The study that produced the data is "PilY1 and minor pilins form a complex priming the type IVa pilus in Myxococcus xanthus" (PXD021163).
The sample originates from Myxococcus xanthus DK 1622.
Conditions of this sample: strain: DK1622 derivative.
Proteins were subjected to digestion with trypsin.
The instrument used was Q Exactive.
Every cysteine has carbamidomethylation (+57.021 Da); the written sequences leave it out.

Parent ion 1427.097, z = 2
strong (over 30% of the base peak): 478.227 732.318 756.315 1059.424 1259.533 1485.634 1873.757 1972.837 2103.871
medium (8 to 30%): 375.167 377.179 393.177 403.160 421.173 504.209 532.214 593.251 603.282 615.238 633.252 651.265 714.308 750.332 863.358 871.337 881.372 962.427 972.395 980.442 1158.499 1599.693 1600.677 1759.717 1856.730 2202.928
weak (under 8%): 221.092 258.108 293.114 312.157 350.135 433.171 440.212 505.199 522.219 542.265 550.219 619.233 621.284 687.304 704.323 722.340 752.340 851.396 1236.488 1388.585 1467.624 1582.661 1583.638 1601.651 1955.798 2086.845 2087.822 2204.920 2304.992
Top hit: EAGYETVMVNCNPETVSTDYDTSDR
Estimated probability: 99%
Not ruled out: none found
Modified residues: only the fixed ones | Share of listed intensity explained: 84% | Cleavages seen: 20 of 24 | Measured neutral mass: 2852.179 Da
Peak assignments:
internal-GY: 221.09
b3: 258.11
internal-YE: 293.11
internal-GYE: 350.14
y3: 377.18
a4: 393.18
b4-18: 403.16
b4: 421.17
y4: 478.23
a5: 522.22
b5-18: 532.21
b5: 550.22
y5: 593.25
b6-18: 633.25
b6: 651.27
a7: 722.34
b7-18: 732.32
b7: 750.33
y6: 756.32
b8-18: 863.36
y7: 871.34
b8: 881.37
b9-18: 962.43
y8: 972.40
b9: 980.44
y9: 1059.42
y10: 1158.50
b11-18: 1236.49
y11: 1259.53
y12: 1388.59
y13-18: 1467.62
y13: 1485.63
y14-17: 1582.66
y14: 1599.69
y15: 1759.72
y16-17: 1856.73
y16: 1873.76
y17-17: 1955.80
y17: 1972.84
y18-17: 2086.85
y18: 2103.87
y19: 2202.93